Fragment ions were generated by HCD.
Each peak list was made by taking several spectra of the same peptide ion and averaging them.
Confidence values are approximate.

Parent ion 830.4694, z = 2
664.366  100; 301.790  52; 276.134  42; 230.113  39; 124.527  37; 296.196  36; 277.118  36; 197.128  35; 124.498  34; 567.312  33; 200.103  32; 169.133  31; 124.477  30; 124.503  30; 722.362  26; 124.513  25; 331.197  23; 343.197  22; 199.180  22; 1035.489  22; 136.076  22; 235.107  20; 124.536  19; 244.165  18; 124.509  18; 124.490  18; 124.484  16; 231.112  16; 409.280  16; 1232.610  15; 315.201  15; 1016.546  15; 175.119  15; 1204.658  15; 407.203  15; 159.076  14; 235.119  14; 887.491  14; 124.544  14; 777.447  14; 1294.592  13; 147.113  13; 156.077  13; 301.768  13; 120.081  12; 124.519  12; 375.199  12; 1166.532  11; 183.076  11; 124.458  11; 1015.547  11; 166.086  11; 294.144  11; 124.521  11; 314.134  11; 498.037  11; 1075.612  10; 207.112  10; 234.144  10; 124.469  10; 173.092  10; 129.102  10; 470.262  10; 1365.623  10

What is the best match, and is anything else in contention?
{"TGAILEANLLPPPEPK": 0.99}

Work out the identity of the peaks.
m/z 664.366: y(6)
m/z 230.113: b(3)
m/z 567.312: y(5)
m/z 343.197: b(4)
m/z 244.165: y(2)
m/z 231.112: b(3) isotope
m/z 315.201: a(4)
m/z 1204.658: y(11)
m/z 159.076: b(2)
m/z 777.447: y(7)
m/z 147.113: y(1)
m/z 1075.612: y(10)
m/z 129.102: y(1)-H2O
m/z 470.262: y(4)

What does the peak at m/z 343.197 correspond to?
m/z 343.197 is due to b(4), that is, the first 4 residues (TGAI), charge 1+.

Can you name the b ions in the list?
b2, b3 and b4.